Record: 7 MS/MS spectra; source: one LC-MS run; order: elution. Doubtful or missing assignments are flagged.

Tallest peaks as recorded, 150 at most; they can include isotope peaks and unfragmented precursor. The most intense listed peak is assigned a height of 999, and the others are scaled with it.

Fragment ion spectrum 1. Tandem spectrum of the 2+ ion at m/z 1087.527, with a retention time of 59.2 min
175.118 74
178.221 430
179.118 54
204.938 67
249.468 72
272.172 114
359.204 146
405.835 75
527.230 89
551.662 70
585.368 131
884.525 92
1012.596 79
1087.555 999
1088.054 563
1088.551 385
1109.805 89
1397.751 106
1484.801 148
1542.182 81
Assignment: [Gln->pyro-Glu]-QQATDYSQEQQGK[GG]LLSPR - highly likely
Elemental formula: C91H144N28O34 | Share of listed intensity explained: 23% | Cleavages seen: 8 of 17 | Protein match: Zinc finger protein 40 (HIVEP1, P15822) | Protein's organism: Homo sapiens
Fragment annotation: y1 at 175.118; y2 at 272.172; y3 at 359.204; y5 at 585.368; y7 at 884.525; y8 at 1012.596; y11 at 1397.751; y12 at 1484.801

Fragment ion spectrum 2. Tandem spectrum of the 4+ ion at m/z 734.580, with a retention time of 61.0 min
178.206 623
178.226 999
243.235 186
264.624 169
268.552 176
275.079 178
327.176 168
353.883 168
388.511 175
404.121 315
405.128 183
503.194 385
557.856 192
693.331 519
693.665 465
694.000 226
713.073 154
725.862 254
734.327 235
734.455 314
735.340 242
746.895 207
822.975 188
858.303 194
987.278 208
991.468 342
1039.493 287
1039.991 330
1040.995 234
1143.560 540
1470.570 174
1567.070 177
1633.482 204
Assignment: NC[Carbamidomethyl]EVPEEPEDEDLVHPTYEK[GG]TYK - more likely than not; NC[Carbamidomethyl]EVPEEPEDEDLVHPTYEKTYK[GG] - less likely
Protein match: MORC family CW-type zinc finger protein 3 (MORC3, Q14149) | Protein's organism: Homo sapiens
Fragment annotation for the first candidate: b2 at 275.079; b3 at 404.121; b3 iso1 at 405.128; b4 at 503.194; y16+++ at 693.331; y16+++ iso1 at 693.665; y16+++ iso2 at 694.000; y11++ at 746.895; y16++ at 1039.493; y16++ iso1 at 1039.991

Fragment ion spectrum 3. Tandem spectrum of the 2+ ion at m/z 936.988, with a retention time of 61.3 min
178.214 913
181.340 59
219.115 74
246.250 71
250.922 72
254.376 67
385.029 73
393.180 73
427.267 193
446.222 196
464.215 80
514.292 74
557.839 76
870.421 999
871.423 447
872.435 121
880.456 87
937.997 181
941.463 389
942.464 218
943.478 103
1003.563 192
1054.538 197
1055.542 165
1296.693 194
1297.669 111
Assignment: FASASIK[GG]IAPPETPDSK - highly likely
Elemental formula: C83H133N21O28 | Share of listed intensity explained: 62% | Cleavages seen: 7 of 16 | Protein match: Insulin-like growth factor 2 mRNA-binding protein 1 (IGF2BP1, Q9NZI8) | Protein's organism: Homo sapiens
Fragment annotation: b2 at 219.115; int. K[GG]IA at 427.267; y4 at 446.222; b5 at 464.215; y8 at 870.421; y8 iso1 at 871.423; y9 at 941.463; y9 iso1 at 942.464; b9 at 1003.563; y10 at 1054.538; y10 iso1 at 1055.542; y11 at 1296.693

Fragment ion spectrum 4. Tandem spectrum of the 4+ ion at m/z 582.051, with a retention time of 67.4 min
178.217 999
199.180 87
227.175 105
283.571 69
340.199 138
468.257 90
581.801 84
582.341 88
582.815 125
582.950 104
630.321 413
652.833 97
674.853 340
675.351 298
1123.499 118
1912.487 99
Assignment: IIDKNGIHDLDNISFPK[GG]QGS - about even
Fragment annotation: a2 at 199.180; b2 at 227.175; int. PK[GG]Q at 468.257; y5 at 630.321; b12++ at 674.853; b12++ iso1 at 675.351

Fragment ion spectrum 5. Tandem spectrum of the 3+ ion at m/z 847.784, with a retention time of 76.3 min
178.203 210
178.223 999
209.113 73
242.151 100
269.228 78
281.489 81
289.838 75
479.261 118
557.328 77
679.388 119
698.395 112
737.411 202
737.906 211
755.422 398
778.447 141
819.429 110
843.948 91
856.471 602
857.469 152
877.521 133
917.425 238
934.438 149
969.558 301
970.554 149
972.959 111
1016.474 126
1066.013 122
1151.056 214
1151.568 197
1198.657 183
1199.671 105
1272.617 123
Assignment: KGDSSAEELK[GG]LATQLTGPVMPVR - more likely than not; K[GG]GDSSAEELKLATQLTGPVMPVR - less likely
Protein match: Large ribosomal subunit protein eL13 (RPL13, P26373) | Protein's organism: Homo sapiens
Fragment annotation for the first candidate: y6 at 698.395; y7 at 755.422; y8 at 856.471; y8 iso1 at 857.469; b9 at 917.425; y9 at 969.558; y9 iso1 at 970.554; y11 at 1198.657; y11 iso1 at 1199.671; b11 at 1272.617

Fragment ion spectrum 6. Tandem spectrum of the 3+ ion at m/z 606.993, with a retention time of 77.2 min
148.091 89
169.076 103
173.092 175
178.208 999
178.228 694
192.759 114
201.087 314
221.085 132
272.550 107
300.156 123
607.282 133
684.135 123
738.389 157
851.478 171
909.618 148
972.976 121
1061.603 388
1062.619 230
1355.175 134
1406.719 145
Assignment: AEVLSEEPILK[GG]WYK - highly likely
Elemental formula: C85H131N19O25 | Share of listed intensity explained: 32% | Cleavages seen: 6 of 13 | Protein match: eIF5-mimic protein 2 (BZW1, Q7L1Q6) | Protein's organism: Homo sapiens
Fragment annotation: a2 at 173.092; b2 at 201.087; b3 at 300.156; y4 at 738.389; y5 at 851.478; y7 at 1061.603; y10 at 1406.719

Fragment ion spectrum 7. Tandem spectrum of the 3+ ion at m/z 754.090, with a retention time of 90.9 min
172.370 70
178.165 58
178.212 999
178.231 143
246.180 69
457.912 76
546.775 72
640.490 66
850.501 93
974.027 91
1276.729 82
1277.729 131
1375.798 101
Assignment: LSLTDNQIVSK[GG]EFQALIVK - about even
Fragment annotation: y2 at 246.180; y16++ at 974.027; y10 at 1276.729; y11 at 1375.798

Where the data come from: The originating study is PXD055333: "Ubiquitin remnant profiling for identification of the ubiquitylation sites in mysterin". Sample from Homo sapiens. The sample: strain: HEK293T; material: cells; genotype: mysterin RING finger and ATPase mutant (H4014N/K2426A/K2775A) overexpression; extract: K-ε-GG ubiquitin remnant peptide enrichment. For digestion, trypsin was used. Acquisition details: instrument Orbitrap Fusion Lumos, fragmentation HCD.